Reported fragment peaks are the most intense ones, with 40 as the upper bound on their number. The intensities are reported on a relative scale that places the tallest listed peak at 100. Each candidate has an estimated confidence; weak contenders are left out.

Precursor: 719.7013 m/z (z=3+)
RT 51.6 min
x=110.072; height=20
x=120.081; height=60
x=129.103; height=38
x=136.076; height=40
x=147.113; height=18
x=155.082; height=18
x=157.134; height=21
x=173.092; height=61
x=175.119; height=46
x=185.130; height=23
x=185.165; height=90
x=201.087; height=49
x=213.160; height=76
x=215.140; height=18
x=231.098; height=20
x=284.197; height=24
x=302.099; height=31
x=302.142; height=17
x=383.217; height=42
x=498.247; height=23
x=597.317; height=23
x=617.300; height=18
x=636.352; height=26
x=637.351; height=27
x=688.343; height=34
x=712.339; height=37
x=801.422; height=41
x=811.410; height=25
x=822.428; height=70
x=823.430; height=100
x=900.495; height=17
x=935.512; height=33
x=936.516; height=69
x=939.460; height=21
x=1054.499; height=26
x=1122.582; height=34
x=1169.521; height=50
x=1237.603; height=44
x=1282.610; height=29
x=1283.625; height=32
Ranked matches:
* VLITEATFLDDQVDVDHAR (confidence 99%)
PTMs: none
Chemical formula: C94H149N25O33
Monoisotopic mass: 2156.0750 Da
Stretches of unproven order: V1-L2, I3-F8, H17-A18
Explained peaks: 185.165 -> a2+ | 213.160 -> b2+ | 120.081 -> F immonium | 1169.521 -> y10+ | 175.119 -> y1+ | 383.217 -> y3+ | 712.339 -> y6+ | 1283.625 -> y11+ isotope | 1282.610 -> y11+ | 1054.499 -> y9+ | 811.410 -> y7+ | 498.247 -> y4+ | 597.317 -> y5+ | 939.460 -> y8+ | 110.072 -> H immonium

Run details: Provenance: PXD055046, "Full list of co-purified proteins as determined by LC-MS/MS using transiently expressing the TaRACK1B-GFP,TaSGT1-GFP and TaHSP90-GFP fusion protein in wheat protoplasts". Taxon: Triticum aestivum. The sample: material: protoplasts; genotype: transient expression of TaSGT1-GFP; treatment: bait TaSGT1-GFP; time: 16 h after transfection; extract: immunoprecipitation eluate. Digest: trypsin. Peptide fragmentation: HCD.